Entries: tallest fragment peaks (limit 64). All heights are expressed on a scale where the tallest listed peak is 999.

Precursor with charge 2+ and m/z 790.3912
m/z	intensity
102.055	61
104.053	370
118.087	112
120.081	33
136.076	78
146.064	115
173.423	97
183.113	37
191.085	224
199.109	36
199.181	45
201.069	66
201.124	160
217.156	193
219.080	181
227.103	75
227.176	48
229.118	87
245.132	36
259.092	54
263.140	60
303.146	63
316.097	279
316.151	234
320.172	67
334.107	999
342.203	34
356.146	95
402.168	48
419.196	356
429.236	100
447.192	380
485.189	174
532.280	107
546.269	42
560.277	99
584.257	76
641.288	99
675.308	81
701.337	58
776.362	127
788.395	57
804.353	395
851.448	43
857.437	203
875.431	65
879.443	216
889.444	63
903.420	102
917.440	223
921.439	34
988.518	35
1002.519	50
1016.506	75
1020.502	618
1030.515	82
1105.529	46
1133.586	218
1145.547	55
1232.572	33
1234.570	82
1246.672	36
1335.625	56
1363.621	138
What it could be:
* MSDLIYRPEEEVV (confident, 99%)
Intensity explained: 76%; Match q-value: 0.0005; Protein: WD-40 repeat-containing protein MSI4 (MSI4, O22607); Location: 478-490; Organism: Arabidopsis thaliana; Measured neutral mass: 1578.768 Da; Specificity: one end was not made by the enzyme; Order taken from the database: M1-S2, P8-E9
Peak annotations: 102.055 immonium E | 104.053 immonium M | 118.087 y1 | 136.076 immonium Y | 191.085 a2 | 199.109 internal-PE-CO | 199.181 internal-LI-CO | 201.069 b2-H2O | 201.124 internal-DL-CO | 217.156 y2 | 219.080 b2 | 227.103 internal-PE | 227.176 internal-LI | 229.118 internal-DL | 259.092 internal-EE | 316.097 b3-H2O | 316.151 internal-SDL | 320.172 internal-YR | 334.107 b3 | 342.203 internal-DLI | 356.146 internal-PEE | 419.196 a4 | 429.236 internal-SDLI | 447.192 b4 | 485.189 internal-PEEE | 532.280 a5 | 546.269 internal-YRPE | 560.277 b5 | 584.257 internal-PEEEV | 701.337 y6 | 851.448 a7 | 857.437 y7 | 879.443 b7 | 1020.502 y8 | 1105.529 b9 | 1133.586 y9 | 1234.570 b10 | 1246.672 y10 | 1335.625 a11 | 1363.621 b11

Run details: The sample material stems from Arabidopsis thaliana. Sample details: strain: T87 cell line; material: cultured cells; genotype: stably expressing 3xFLAG-10xHis-NRPE1 and GFP; extract: anti-FLAG affinity purified Pol V complex; medium: JPL3 medium. Peptides were generated by digestion with trypsin. Note that the data were acquired on Q Exactive with HCD fragmentation.